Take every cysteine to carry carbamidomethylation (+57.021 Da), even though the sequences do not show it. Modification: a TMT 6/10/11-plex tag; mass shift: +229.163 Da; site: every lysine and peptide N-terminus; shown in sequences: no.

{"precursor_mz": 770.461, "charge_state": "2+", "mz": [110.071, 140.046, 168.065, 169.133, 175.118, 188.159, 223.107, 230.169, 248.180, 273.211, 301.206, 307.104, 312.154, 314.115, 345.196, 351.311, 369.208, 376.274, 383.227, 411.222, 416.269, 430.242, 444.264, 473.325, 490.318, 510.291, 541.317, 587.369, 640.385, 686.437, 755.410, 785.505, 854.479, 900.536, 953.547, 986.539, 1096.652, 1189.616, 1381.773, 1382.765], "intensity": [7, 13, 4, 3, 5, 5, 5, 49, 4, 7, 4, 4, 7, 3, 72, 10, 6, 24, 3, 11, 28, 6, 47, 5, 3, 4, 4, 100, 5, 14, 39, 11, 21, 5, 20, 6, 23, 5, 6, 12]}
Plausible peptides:
  DVPVDVVPNK - almost certain, 99%
Modifications: only the fixed ones | Backbone bonds with an ion: 9 of 9 | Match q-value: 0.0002 | Source protein: Calponin-homology (CH) domain-containing protein (NEMVEDRAFT_v1g239614, A7RNL3) | Protein positions: 1911-1920 | Precursor neutral mass: 1538.907 Da | Order not fixed by the main ion series: none
Peaks accounted for:
* 376.274 = y1
* 490.318 = y2
* 587.369 = y3
* 686.437 = y4
* 785.505 = y5
* 900.536 = y6
* 1096.652 = y8
* 345.196 = b1
* 444.264 = b2
* 541.317 = b3
* 640.385 = b4
* 755.410 = b5
* 854.479 = b6
* 953.547 = b7
* 416.269 = a2
* 312.154 = internal PVD
* 411.222 = internal VPVD
* 510.291 = internal PVDVV
* 230.169 = whole tag

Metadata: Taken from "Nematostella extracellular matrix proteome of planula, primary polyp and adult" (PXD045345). Derived from Nematostella vectensis. Recorded for this sample: material: decellularized mesoglea (extracellular matrix). enzyme=trypsin. For these measurements the instrument was Q Exactive.